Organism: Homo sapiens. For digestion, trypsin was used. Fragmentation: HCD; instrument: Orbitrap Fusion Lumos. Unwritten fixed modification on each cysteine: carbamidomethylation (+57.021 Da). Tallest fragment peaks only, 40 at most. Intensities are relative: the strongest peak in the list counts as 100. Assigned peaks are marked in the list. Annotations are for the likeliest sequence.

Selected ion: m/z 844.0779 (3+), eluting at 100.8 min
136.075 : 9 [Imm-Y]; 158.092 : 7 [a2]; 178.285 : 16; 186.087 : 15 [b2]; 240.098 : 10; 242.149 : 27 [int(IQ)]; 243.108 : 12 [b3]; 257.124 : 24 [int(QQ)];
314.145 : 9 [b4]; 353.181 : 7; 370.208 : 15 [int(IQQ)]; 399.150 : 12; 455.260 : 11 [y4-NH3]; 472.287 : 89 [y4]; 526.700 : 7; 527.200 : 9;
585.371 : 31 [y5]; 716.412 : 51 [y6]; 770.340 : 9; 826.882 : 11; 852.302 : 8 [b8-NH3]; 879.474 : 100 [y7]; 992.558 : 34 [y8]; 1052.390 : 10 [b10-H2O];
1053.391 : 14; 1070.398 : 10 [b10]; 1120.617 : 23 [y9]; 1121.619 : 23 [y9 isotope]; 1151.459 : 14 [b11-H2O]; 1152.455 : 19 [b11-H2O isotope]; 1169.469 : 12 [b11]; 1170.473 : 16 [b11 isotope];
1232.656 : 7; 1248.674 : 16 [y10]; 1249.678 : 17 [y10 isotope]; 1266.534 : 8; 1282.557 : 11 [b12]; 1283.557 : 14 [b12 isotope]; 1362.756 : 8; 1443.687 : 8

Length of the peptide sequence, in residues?
Its length is 22 residues.

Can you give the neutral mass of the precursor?
M = (m/z − 1.00728) × 3 = 2529.212 Da.

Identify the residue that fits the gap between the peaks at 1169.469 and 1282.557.
Delta = 113.088; match: leucine or isoleucine (L/I) (residue mass 113.084).

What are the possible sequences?
NAGATCYMNSVIQQLYMIPSIR (prob. 99%)

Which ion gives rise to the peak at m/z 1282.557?
m/z 1282.557, ion b12, the first 12 residues (NAGATCYMNSVI), charge 1+.

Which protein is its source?
Ubiquitin carboxyl-terminal hydrolase 9X (USP9X, Q93008), residues 1561 to 1582; number of other genes with the same peptide: 1.

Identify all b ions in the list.
b2, b3, b4, b10, b11 and b12.